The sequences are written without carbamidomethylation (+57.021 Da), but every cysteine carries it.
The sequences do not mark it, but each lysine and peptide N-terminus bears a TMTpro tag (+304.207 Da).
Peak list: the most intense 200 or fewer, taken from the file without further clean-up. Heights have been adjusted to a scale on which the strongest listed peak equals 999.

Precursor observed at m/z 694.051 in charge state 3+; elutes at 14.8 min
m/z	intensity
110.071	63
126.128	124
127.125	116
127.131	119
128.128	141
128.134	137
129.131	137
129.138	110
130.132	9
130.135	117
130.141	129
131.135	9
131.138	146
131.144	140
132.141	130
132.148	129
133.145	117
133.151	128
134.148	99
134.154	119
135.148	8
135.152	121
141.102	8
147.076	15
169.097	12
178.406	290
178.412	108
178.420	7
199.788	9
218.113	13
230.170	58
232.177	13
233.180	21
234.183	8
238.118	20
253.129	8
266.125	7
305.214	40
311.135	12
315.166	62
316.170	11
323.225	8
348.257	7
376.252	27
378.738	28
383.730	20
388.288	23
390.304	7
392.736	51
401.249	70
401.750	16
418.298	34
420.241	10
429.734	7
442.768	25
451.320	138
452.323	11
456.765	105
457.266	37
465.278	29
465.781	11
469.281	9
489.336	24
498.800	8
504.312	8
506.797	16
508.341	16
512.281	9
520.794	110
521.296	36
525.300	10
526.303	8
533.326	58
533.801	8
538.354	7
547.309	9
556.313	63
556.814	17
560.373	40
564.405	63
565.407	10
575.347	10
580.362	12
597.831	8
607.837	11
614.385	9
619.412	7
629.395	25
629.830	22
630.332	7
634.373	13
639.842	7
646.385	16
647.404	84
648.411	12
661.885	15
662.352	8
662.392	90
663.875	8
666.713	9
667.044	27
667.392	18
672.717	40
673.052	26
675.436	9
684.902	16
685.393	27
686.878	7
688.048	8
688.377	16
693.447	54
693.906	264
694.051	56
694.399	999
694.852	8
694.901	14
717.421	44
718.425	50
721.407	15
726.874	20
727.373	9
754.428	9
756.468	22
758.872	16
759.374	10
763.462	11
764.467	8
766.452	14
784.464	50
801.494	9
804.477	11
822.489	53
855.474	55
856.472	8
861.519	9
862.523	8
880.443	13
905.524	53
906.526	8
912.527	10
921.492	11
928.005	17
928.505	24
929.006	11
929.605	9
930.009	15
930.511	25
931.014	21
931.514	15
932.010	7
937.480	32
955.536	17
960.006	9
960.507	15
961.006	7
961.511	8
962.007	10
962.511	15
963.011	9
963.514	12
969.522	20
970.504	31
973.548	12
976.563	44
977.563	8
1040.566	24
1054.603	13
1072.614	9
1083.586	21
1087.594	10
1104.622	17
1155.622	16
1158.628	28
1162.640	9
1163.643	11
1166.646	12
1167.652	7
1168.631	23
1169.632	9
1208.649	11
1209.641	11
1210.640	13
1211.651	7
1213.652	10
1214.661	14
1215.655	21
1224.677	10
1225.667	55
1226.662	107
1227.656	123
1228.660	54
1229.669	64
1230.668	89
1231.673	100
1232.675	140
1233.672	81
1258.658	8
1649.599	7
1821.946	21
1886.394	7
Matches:
1. AIASHQQAM[+15.9949]EELK, near certain
Modifications: oxidation on M9
Calculated monoisotopic mass: 2079.1280 Da
Bonds covered: 11 of 12
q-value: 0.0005
Source protein: CAP-Gly domain-containing linker protein 1 (CLIP1, P30622)
Residues: 630-642
Species: Homo sapiens
Measured neutral mass: 2079.131 Da
Termini: one end was not made by the enzyme
Order not shown by the fragments: none
Annotation: y1 = 451.320, y2 = 564.405, y4 = 822.489, y5 = 969.522, y7 = 1168.631, b1 = 376.252, b2 = 489.336, b3 = 560.373, b4 = 647.404, b5 = 784.464, b5^2 = 392.736, b6 = 912.527, b6^2 = 456.765, b7^2 = 520.794, b8^2 = 556.313, b9 = 1258.658, b9^2 = 629.830, b11^2 = 758.872, y3-H2O = 675.436, y4-H2O = 804.477, y5-CH4SO = 905.524, y6-CH4SO = 976.563, y7-CH4SO = 1104.622, y8-CH4SO = 1232.675, y8-H2O^2 = 639.842, b4-H2O = 629.395, b5-H2O = 766.452, b5-H2O^2 = 383.730, b7-NH3^2 = 512.281, b8-H2O^2 = 547.309, a1 = 348.257, a4 = 619.412, a5 = 756.468, prec-CH4SO^3 = 672.717, prec-H2O^3 = 688.048, prec-NH3^3 = 688.377, prec^3 = 694.051, prec^2 = 1040.566, Imm-H = 110.071, intact tag = 305.214, tag reporter = 126.128, tag reporter = 127.125, tag reporter = 127.131, tag reporter = 128.128, tag reporter = 128.134, tag reporter = 129.131, tag reporter = 129.138, tag reporter = 130.132, tag reporter = 130.135, tag reporter = 130.141, tag reporter = 131.135, tag reporter = 131.138, tag reporter = 131.144, tag reporter = 132.141, tag reporter = 132.148, tag reporter = 133.145, tag reporter = 133.151, tag reporter = 134.148, tag reporter = 134.154, tag reporter = 135.148, tag reporter = 135.152, y1+i = 452.323, b6^2+i = 457.266, b7^2+i = 521.296, b8^2+i = 556.814, y2+i = 565.407, b9^2+i = 630.332, b4+i = 648.411, prec-CH4SO^3+i = 673.052, b11^2+i = 759.374, y5-CH4SO+i = 906.526, y6-CH4SO+i = 977.563, y7+i = 1169.632, y8-CH4SO+i = 1233.672

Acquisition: Source organism: Homo sapiens. Sample details: strain: HCT116; material: cell lysate; extract: soluble fraction after 48-58 °C heat gradient; multiplexed treatments: water control, O-acetyl-ADP-ribose, ADP-ribose, nicotinamide, NAD, AMP (1 mM each). Digestion: trypsin. Instrument: Orbitrap Fusion Lumos, HCD.